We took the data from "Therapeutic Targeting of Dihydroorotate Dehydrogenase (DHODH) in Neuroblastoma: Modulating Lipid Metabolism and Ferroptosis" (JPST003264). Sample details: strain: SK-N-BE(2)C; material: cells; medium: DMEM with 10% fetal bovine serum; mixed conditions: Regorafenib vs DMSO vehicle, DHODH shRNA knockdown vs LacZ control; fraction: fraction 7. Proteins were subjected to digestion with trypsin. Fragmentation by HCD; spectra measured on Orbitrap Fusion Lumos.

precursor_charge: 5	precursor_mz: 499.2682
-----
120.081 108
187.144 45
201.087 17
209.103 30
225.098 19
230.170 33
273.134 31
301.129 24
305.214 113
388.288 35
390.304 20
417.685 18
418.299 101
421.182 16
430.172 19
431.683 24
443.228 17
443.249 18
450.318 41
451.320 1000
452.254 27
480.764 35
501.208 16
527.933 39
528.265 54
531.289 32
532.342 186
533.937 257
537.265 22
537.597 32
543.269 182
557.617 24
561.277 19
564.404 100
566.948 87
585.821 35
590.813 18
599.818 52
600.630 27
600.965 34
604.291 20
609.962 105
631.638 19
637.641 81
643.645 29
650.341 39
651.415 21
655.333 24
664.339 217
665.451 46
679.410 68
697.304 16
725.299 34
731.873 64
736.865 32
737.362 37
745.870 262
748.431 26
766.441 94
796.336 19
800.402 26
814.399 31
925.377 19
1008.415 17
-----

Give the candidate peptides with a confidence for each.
{"[TMTpro]-LNFSHGTHEYHAETIK[TMTpro]": "firm, 99%"}

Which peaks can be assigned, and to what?
451.320 [y1], 745.870 [b10^2+], 664.339 [b9^2+], 532.342 [b2], 543.269 [b11^3+], 305.214 [intact tag], 120.081 [Imm-F], 609.962 [b13^3+], 418.299 [b1], 564.404 [y2], 766.441 [b4], 566.948 [b12^3+], 679.410 [b3], 599.818 [b8^2+], 665.451 [y3], 737.362 [b10-17^2+], 480.764 [b6^2+], 736.865 [b10-18^2+], 531.289 [b7^2+], 814.399 [b11^2+], 273.134 [YH-28 internal], 209.103 [HA internal], 643.645 [b14^3+], 452.254 [b5^2+], 748.431 [b4-18], 655.333 [b9-18^2+], 301.129 [YH internal], 651.415 [a3], 390.304 [a1], 430.172 [HEY internal], 225.098 [SH internal], 443.249 [b5-18^2+], 590.813 [b8-18^2+], 201.087 [AE internal], 443.228 [b9^3+], 501.208 [EYHA internal]

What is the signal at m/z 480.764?
The peak at m/z 480.764 is b6^2+: the first 6 residues (LNFSHG), charge 2+.

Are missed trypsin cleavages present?
Missed sites: 0.

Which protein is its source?
Pyruvate kinase PKM (PKM, P14618), residues 74 to 89.